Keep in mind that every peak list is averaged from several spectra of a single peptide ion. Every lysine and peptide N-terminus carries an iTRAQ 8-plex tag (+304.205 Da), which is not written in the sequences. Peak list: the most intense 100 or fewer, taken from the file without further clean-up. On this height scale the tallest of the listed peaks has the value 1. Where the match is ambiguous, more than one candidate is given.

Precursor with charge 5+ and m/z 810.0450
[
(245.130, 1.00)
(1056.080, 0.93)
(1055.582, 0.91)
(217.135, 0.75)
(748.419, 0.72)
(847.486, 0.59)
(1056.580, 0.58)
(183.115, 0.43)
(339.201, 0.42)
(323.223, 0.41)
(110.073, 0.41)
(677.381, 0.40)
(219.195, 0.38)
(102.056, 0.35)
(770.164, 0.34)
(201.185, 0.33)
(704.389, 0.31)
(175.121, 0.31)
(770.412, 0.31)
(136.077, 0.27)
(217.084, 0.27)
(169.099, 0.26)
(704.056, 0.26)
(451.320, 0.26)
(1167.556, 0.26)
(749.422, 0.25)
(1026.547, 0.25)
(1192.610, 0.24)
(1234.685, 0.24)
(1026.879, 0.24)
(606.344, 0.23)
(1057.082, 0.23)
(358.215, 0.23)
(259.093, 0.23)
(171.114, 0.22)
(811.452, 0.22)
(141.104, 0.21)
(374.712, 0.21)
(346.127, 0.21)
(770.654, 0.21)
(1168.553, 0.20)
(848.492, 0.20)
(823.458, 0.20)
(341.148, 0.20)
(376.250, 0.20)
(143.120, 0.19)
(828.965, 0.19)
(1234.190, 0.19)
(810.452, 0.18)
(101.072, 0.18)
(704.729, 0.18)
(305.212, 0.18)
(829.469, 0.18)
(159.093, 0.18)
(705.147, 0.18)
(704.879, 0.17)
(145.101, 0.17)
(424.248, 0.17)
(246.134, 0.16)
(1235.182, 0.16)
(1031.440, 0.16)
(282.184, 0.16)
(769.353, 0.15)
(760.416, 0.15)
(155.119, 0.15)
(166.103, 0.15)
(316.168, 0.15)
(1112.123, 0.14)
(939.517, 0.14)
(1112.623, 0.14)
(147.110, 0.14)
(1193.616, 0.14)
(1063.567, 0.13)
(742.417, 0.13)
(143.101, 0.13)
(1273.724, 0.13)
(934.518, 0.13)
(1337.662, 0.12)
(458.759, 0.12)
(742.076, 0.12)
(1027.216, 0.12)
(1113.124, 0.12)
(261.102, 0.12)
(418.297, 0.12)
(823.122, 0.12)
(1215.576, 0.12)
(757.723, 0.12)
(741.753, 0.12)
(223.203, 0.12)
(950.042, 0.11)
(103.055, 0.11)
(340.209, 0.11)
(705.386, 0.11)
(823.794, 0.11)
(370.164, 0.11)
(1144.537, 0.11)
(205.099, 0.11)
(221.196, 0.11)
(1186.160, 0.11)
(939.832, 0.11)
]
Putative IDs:
- ATEAAVSKEFGLAPFLPDQIHFVHSQELLSR - highly likely
Explained intensity: 23%
Backbone bonds with an ion: 7 of 30
Order not shown by the fragments: T2-E3, K8-S30
What each peak is: 748.419 b5 | 847.486 b6 | 339.201 internal GLAP | 110.073 imm(H) | 677.381 b4 | 102.056 imm(E) | 175.121 y1 | 749.422 b5 iso1 | 606.344 b3 | 358.215 y3-NH3 | 848.492 b6 iso1 | 341.148 internal PDQ | 376.250 b1 | 101.072 imm(Q) | 305.212 whole tag | 282.184 internal LAP | 316.168 internal APF | 934.518 b7 | 340.209 internal GLAP iso1

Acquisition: The sample was obtained from Escherichia coli. Fragmentation was done with HCD.